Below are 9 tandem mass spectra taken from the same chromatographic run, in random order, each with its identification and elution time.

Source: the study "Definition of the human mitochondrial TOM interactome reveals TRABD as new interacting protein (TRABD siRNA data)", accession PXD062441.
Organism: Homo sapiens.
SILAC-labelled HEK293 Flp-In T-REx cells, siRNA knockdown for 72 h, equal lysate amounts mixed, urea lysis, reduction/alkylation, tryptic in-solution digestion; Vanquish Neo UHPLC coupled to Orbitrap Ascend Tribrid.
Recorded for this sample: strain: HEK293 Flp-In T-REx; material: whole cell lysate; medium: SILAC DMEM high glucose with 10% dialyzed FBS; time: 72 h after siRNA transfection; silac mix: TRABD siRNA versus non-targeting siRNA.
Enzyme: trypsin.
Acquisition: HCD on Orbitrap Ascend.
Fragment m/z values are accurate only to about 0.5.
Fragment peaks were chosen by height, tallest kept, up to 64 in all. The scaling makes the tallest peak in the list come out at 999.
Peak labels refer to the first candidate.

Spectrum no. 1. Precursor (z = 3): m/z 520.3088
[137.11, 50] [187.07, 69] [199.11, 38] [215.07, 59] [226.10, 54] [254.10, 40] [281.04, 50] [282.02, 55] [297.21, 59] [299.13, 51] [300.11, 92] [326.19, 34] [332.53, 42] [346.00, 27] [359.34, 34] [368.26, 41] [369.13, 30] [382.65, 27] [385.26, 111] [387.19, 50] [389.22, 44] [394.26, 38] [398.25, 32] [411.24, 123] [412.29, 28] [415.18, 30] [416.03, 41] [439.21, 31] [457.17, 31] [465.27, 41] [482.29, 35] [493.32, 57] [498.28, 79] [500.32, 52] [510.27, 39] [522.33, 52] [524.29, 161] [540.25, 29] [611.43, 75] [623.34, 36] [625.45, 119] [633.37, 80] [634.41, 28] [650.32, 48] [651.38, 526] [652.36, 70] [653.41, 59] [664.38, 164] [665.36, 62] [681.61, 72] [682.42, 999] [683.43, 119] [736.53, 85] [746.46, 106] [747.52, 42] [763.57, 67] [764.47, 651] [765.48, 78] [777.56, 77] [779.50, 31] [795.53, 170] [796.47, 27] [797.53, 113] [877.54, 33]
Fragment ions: 226.10 is y2 | 297.21 is y3 | 411.24 is y4 | 524.29 is y5 | 625.45 is y6 | 682.42 is y7 | 795.53 is y8 | 398.25 is y8^2 | 465.27 is b4 | 522.33 is b5 | 651.38 is b6 | 764.47 is b7 | 877.54 is b8 | 137.11 is y1-H2O | 394.26 is y4-NH3 | 664.38 is y7-H2O | 633.37 is b6-H2O | 746.46 is b7-H2O | 412.29 is y4 13C | 652.36 is b6 13C | 683.43 is y7 13C | 747.52 is b7-H2O 13C | 765.48 is b7 13C | 796.47 is y8 13C
Top candidate: K(+8)QSLGELIGTLNAAK(+8)
Certainty: 0.99
RT: 57.9 min

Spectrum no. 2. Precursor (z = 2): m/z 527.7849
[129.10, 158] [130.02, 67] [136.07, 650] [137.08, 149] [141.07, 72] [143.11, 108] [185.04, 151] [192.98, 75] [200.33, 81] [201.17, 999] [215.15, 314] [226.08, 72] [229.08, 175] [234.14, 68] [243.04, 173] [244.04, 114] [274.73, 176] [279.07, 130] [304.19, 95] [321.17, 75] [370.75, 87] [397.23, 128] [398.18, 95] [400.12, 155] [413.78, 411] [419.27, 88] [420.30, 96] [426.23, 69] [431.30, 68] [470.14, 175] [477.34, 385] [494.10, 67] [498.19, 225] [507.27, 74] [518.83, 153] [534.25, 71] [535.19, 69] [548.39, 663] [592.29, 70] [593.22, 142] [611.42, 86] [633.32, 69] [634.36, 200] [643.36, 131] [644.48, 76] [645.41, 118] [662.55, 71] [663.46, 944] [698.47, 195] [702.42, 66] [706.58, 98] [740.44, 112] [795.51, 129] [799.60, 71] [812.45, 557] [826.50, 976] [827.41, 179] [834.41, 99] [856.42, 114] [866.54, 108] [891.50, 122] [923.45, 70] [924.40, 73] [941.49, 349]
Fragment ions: 185.04 is y1 | 321.17 is y2 | 420.30 is y3 | 477.34 is y4 | 548.39 is y5 | 274.73 is y5^2 | 663.46 is y6 | 826.50 is y7 | 413.78 is y7^2 | 229.08 is b2 | 507.27 is b4 | 304.19 is y2-NH3 | 645.41 is y6-H2O | 201.17 is a2 | 518.83 is precursor-H2O^2 | 136.07 is Imm-Y | 827.41 is y7 13C
Top candidate: DLYDAGVK(+8)R(+10)
Certainty: 0.99
RT: 23.9 min

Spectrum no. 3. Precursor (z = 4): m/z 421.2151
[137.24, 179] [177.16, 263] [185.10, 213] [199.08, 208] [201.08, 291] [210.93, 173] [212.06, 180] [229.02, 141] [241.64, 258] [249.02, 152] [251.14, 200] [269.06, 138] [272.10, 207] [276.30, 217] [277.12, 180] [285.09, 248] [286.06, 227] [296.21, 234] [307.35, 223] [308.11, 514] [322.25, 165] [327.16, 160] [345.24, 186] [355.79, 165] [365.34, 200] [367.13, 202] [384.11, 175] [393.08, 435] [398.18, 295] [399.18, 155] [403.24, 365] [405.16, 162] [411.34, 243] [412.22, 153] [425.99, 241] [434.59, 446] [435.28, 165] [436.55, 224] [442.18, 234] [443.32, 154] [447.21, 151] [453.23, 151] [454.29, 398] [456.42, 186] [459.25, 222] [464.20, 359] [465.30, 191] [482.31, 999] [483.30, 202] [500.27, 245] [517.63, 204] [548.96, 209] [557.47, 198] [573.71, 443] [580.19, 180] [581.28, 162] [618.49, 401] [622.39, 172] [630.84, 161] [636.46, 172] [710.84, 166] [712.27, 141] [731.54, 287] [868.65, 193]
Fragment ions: 185.10 is y1 | 272.10 is y2 | 482.31 is y4 | 618.49 is y5 | 731.54 is y6 | 868.65 is y7 | 434.59 is y7^2 | 573.71 is y9^2 | 630.84 is y10^2 | 710.84 is y11^2 | 500.27 is y8^2 or b13^3 | 483.30 is y4 13C
Top candidate: GGFC(cam)NFMHLK(+8)PISR(+10)
Certainty: 0.99
RT: 55.0 min

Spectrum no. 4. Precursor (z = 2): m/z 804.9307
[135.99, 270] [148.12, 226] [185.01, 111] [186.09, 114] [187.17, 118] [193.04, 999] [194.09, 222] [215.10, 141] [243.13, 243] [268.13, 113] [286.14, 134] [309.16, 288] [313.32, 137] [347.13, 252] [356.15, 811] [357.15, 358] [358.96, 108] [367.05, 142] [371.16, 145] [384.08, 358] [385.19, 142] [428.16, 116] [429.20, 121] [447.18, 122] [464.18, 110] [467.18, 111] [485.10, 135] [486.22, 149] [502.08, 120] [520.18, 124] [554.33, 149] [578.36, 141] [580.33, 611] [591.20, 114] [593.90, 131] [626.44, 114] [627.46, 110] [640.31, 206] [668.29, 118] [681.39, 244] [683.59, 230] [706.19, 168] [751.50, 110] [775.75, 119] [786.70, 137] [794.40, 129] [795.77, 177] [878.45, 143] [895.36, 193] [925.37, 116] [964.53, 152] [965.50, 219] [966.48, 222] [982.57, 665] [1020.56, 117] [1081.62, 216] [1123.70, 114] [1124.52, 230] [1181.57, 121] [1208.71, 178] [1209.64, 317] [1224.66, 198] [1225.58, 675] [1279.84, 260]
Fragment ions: 309.16 is y3 | 580.33 is y6 | 681.39 is y7 | 794.40 is y8 | 982.57 is y10 | 1081.62 is y11 | 1279.84 is y13 | 243.13 is b2 | 878.45 is y9-NH3 | 964.53 is y10-H2O | 965.50 is y10-NH3 | 215.10 is a2
Top candidate: LESPTVSTLTPSSPGK(+8)
Certainty: 0.99
RT: 43.0 min

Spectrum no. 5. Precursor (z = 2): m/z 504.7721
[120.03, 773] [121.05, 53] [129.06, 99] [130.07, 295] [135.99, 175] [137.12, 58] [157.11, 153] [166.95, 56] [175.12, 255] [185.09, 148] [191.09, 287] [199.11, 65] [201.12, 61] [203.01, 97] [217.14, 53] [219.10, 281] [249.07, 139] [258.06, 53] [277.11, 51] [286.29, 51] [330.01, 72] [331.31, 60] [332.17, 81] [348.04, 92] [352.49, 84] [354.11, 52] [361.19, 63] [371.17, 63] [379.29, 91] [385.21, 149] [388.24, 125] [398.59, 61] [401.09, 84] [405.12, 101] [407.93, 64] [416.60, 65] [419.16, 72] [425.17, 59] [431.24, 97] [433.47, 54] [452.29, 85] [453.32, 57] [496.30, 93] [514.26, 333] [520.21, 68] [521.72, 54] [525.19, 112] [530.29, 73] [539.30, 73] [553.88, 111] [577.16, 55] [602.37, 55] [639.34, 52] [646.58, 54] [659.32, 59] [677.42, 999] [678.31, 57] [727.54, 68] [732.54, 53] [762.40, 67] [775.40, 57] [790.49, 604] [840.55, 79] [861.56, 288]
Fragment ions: 185.09 is y1 | 385.21 is y3 | 514.26 is y4 | 677.42 is y5 | 790.49 is y6 | 861.56 is y7 | 431.24 is y7^2 | 219.10 is b2 | 332.17 is b3 | 659.32 is y5-H2O | 201.12 is b2-H2O | 191.09 is a2 | 135.99 is Imm-Y | 678.31 is y5 13C
Top candidate: FAIYETVR(+10)
Certainty: 0.99
RT: 43.1 min

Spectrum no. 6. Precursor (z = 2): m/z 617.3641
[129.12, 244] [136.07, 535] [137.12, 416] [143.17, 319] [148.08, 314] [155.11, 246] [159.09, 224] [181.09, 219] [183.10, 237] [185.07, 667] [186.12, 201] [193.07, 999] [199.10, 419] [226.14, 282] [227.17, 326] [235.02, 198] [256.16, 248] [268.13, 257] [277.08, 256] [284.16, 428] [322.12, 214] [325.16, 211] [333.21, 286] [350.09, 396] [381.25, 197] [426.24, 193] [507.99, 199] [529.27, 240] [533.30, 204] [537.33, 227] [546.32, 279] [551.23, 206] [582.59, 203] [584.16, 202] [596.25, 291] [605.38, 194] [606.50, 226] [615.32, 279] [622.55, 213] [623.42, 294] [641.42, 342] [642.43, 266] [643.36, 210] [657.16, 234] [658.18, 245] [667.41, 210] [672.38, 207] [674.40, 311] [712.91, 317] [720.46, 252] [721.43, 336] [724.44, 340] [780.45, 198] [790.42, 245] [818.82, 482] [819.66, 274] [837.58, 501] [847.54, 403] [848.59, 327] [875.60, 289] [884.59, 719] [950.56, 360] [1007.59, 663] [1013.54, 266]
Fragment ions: 185.07 is y1 | 596.25 is y4 | 724.44 is y5 | 837.58 is y6 | 950.56 is y7 | 1007.59 is y8 | 227.17 is b2 | 284.16 is b3 | 721.43 is b7-H2O | 199.10 is a2 | 256.16 is a3 | 136.07 is Imm-Y
Top candidate: ILGLLQTYFR(+10)
Certainty: 0.99
RT: 66.9 min

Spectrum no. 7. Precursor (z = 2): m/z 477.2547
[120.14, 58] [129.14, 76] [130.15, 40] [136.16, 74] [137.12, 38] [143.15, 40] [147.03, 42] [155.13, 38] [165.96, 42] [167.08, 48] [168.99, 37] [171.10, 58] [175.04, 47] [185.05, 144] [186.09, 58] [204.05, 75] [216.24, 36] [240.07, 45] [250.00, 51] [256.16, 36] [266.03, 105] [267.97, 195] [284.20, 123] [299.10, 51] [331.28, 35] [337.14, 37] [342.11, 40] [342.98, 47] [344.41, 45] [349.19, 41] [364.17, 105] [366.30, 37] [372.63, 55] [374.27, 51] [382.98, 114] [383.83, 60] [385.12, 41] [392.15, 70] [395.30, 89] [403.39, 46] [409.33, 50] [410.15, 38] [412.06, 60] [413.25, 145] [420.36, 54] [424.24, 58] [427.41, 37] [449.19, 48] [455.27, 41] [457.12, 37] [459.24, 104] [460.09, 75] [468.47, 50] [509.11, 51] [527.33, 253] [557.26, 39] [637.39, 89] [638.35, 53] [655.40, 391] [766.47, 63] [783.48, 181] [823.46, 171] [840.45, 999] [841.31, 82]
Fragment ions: 185.05 is y1 | 284.20 is y2 | 413.25 is y3 | 527.33 is y4 | 655.40 is y5 | 783.48 is y6 | 840.45 is y7 | 171.10 is b2 | 299.10 is b3 | 395.30 is y3-H2O | 637.39 is y5-H2O | 766.47 is y6-NH3 | 823.46 is y7-NH3 | 409.33 is b4-H2O | 143.15 is a2 | 841.31 is y7 13C
Top candidate: IGQQNEVR(+10)
Certainty: 0.99
RT: 14.0 min

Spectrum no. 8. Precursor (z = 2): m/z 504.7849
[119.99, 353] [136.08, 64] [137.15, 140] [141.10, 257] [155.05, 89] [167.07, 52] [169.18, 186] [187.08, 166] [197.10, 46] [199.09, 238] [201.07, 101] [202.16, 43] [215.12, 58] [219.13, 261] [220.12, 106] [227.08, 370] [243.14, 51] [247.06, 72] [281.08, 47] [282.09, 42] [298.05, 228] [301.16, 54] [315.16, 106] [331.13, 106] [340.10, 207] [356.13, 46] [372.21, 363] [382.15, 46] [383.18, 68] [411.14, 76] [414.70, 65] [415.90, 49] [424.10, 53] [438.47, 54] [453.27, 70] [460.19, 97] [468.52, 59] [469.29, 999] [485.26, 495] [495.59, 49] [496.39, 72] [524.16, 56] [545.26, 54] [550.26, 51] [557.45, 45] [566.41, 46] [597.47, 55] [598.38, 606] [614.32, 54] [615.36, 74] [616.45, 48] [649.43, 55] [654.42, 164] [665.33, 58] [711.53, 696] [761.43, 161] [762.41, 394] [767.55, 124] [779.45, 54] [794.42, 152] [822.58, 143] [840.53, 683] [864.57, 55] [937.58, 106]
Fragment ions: 155.05 is y1 | 315.16 is y2 | 372.21 is y3 | 485.26 is y4 | 243.14 is y4^2 | 598.38 is y5 | 711.53 is y6 | 840.53 is y7 | 937.58 is y8 | 469.29 is y8^2 | 169.18 is b2 | 298.05 is b3 | 411.14 is b4 | 137.15 is y1-H2O | 822.58 is y7-H2O | 141.10 is a2
Top candidate: APEILLGC(cam)K(+8)
Certainty: 0.99
RT: 40.1 min

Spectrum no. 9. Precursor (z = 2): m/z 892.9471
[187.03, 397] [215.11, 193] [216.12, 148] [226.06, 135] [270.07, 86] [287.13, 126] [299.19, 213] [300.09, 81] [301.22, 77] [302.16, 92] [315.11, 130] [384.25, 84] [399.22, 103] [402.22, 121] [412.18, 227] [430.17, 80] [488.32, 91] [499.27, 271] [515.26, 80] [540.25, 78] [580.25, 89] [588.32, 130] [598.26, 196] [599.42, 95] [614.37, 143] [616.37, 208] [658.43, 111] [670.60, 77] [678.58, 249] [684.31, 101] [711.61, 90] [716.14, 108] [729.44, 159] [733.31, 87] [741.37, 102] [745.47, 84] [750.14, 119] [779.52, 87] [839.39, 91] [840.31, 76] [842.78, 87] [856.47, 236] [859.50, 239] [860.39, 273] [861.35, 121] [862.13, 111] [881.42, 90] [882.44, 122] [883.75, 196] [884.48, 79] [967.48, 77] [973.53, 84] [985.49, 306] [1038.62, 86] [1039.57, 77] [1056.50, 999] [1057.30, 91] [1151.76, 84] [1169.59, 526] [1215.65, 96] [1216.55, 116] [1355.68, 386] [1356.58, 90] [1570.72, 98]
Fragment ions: 299.19 is y3 | 499.27 is y5 | 614.37 is y6 | 856.47 is y8 | 985.49 is y9 | 1056.50 is y10 | 1169.59 is y11 | 1355.68 is y12 | 678.58 is y12^2 | 1570.72 is y14 | 215.11 is b2 | 302.16 is b3 | 430.17 is b4 | 616.37 is b5 | 729.44 is b6 | 839.39 is y8-NH3 | 967.48 is y9-H2O | 598.26 is b5-H2O | 187.03 is a2 | 402.22 is a4 | 588.32 is a5 | 412.18 is y4 or b4-H2O | 599.42 is b5-H2O 13C | 1057.30 is y10 13C
Top candidate: TLSQWIAENQDSLGSK(+8)
Certainty: 0.99
RT: 55.5 min